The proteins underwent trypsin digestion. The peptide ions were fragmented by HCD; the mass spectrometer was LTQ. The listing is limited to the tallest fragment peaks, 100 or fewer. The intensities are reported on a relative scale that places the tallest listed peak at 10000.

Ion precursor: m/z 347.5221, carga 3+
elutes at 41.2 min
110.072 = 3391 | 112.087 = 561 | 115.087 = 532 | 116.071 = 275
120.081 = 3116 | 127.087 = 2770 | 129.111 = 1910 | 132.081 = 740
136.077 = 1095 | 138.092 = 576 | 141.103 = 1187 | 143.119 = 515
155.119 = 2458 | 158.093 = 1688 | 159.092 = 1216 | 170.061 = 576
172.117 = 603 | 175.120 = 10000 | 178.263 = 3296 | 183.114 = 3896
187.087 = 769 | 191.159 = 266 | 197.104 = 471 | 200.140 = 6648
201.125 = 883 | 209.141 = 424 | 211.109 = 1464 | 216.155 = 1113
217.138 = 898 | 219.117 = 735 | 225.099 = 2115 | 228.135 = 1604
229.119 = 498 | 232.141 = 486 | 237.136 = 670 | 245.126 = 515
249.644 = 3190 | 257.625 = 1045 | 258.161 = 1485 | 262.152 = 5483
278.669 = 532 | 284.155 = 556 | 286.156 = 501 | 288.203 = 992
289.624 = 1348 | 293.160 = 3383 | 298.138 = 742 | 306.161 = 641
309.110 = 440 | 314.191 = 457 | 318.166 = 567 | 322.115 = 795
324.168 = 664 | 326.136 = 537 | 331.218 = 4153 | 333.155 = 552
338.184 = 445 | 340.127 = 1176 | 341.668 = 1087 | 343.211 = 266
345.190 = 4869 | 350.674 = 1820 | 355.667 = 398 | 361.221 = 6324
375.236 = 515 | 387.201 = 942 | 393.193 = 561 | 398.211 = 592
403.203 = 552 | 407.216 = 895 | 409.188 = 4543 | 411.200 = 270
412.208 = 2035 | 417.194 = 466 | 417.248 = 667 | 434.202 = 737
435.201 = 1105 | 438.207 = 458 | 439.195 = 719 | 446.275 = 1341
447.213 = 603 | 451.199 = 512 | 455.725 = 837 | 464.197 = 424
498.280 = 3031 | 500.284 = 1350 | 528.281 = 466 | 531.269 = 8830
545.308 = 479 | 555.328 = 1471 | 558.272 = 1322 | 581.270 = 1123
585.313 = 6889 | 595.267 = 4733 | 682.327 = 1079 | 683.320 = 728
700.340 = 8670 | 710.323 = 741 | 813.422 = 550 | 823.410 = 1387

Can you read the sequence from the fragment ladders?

Precursor m/z = 347.5221, charge = 3+, neutral mass = 1039.544 Da.

y ions, from the C-terminus, starting at water plus a proton (19.018):
y1 175.120: +156.102 = R
y2 262.152: +87.032 = S
y3 361.221: +99.069 = V
y4 498.280: +137.059 = H
y5 585.313: +87.033 = S
y6 700.340: +115.027 = D
y7 813.422: +113.082 = L/I
Subtracting the last y ion from MH+: 227.13 = a gap consistent with A + R, or L/I + N, or Q + V

These singly charged ions give only part of the sequence: [227.13 Da]LDSHVSR. Mass does not tell L from I, so L stands for either.

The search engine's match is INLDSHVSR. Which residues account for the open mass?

- IN: calculated 227.127, observed 227.13
The peptide's calculated mass is 1039.541 Da.

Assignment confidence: firm
Interpreted peaks: 175.120 y1, 262.152 y2, 361.221 y3, 498.280 y4, 249.644 y4(2+), 585.313 y5, 293.160 y5(2+), 700.340 y6, 350.674 y6(2+), 813.422 y7, 407.216 y7(2+), 228.135 b2, 158.093 y1-17, 245.126 y2-17, 343.211 y3-18, 284.155 y5-18(2+), 682.327 y6-18, 683.320 y6-17, 341.668 y6-18(2+), 398.211 y7-18(2+), 455.725 y8-17(2+), 211.109 b2-17, 200.140 a2, 197.104 int SH-28, 201.125 int LD-28, 209.141 int HV-28, 225.099 int SH, 229.119 int LD, 237.136 int HV, 322.115 int DSH-18, 324.168 int SHV, 340.127 int DSH, 411.200 int SHVS, 439.195 int DSHV, 110.072 H immonium, 112.087 R-17 immonium